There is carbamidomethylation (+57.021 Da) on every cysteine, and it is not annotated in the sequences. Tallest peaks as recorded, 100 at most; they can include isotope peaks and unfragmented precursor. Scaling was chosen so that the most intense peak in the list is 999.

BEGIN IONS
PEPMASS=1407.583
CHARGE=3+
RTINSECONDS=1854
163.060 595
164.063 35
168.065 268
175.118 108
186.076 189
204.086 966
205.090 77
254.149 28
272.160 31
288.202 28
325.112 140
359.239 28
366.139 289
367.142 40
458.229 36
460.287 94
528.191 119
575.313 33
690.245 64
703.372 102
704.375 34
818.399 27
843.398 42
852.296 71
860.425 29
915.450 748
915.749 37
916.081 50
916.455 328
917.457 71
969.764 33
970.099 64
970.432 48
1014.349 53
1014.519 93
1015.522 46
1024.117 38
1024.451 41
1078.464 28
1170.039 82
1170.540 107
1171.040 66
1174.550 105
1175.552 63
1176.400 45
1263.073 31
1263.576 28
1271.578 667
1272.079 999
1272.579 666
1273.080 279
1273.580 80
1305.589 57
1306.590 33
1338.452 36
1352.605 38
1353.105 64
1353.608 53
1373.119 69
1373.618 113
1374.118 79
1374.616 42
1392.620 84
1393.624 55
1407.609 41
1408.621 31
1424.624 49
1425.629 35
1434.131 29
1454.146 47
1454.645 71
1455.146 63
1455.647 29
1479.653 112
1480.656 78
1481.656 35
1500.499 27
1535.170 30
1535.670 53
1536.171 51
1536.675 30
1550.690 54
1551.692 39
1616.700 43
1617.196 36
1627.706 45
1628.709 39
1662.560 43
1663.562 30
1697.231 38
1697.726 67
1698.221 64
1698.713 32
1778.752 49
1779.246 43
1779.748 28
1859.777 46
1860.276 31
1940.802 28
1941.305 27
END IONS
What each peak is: y(1)+ 175.118, y(2)+ 288.202, y(3)+ 359.239, y(4)+ 460.287, y(5)+ 575.313, y(6)+ 703.372, y(7)+ 818.399, y(8)+ 915.450, y(8)++ 458.229, y(9)+ 1014.519, y(10)+ 1174.550, y(11)+ 1305.589, y(12)+ 1392.620, y(13)+ 1479.653, y(14)+ 1550.690, b(3)+ 272.160, b(8)+ 860.425, b(13)+ 1424.624, b(3)-H2O+ 254.149, b(8)-NH3+ 843.398, ox HexNAc-2H2O 168.065, ox HexNAc-H2O 186.076, ox HexNAc 204.086, ox HexHexNAc 366.139, ox Hex2HexNAc 528.191, Y2+++ 915.749, Y3+++ 969.764, Y0++ 1170.039, Y1++ 1271.578, Y2++ 1373.119, Y3++ 1454.146, Y4++ 1535.170, ox HexNAc 13C 205.090, ox HexHexNAc 13C 367.142, y(6)+ 13C 704.375, Y2+++ 13C 916.081, y(8)+ 13C 916.455, y(8)+ 13C2 917.457, Y3+++ 13C 970.099, Y3+++ 13C2 970.432, y(9)+ 13C 1015.522, Y0++ 13C 1170.540, Y0++ 13C2 1171.040, y(10)+ 13C 1175.552, Y1++ 13C 1272.079, Y1++ 13C2 1272.579, Y1++ 13C3 1273.080, y(11)+ 13C 1306.590, Y2++ 13C 1373.618, Y2++ 13C2 1374.118, Y2++ 13C3 1374.616, y(12)+ 13C 1393.624, b(13)+ 13C 1425.629, Y3++ 13C 1454.645, Y3++ 13C2 1455.146, Y3++ 13C3 1455.647, y(13)+ 13C 1480.656, y(13)+ 13C2 1481.656, Y4++ 13C 1535.670, Y4++ 13C2 1536.171, Y4++ 13C3 1536.675, y(14)+ 13C 1551.692
Best candidate: GLTFQQNASSMCVPDQDTAIR carrying about 1882 Da of N-glycan of unsettled composition (good)
Measured neutral mass: 4219.727 Da

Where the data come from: Protease used: trypsin. The fragments were produced by HCD.